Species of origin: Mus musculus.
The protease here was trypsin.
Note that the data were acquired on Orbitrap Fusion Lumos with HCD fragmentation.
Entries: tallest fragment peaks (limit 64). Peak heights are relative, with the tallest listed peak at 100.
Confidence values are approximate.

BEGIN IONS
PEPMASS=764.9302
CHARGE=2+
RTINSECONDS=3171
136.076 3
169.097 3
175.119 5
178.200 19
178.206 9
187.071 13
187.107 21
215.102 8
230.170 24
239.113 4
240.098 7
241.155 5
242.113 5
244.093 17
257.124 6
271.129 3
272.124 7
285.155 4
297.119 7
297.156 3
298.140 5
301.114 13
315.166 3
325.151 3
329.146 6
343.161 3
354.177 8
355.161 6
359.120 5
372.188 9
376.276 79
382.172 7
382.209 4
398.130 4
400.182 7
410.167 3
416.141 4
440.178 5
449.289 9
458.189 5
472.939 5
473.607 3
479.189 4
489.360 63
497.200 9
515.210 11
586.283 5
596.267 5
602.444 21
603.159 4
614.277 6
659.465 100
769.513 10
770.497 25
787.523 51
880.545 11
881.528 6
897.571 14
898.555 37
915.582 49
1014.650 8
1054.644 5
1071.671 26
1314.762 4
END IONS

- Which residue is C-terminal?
  Lysine [K].

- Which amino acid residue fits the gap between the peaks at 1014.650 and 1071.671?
  The gap equals 57.021 and corresponds to glycine (G), which has a residue mass of 57.021.

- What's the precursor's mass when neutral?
  M = (m/z − 1.00728) × 2 = 1527.846 Da.

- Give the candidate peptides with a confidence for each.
  DVGGEGVQQGLLK(+229.16) (very high)

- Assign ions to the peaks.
  187.071  internal-GE
187.107  a2
215.102  b2
230.170  intact tag
244.093  internal-GGE
257.124  internal-QQ
272.124  b3
285.155  internal-GVQ
301.114  internal-GGEG
329.146  b4
343.161  internal-VGGE
376.276  y1
440.178  b5-H2O
458.189  b5
489.360  y2
497.200  b6-H2O
515.210  b6
586.283  a7
596.267  b7-H2O
602.444  y3
614.277  b7
659.465  y4
770.497  y5-NH3
787.523  y5
898.555  y6-NH3
915.582  y6
1014.650  y7
1054.644  y8-NH3
1071.671  y8
1314.762  y11

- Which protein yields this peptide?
  ATP-dependent clpX-like chaperone, mitochondrial (Clpx, Q9JHS4), residues 375 to 387.

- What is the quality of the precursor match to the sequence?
  By calculation the m/z is 764.9303, which means an error of -0.1 ppm.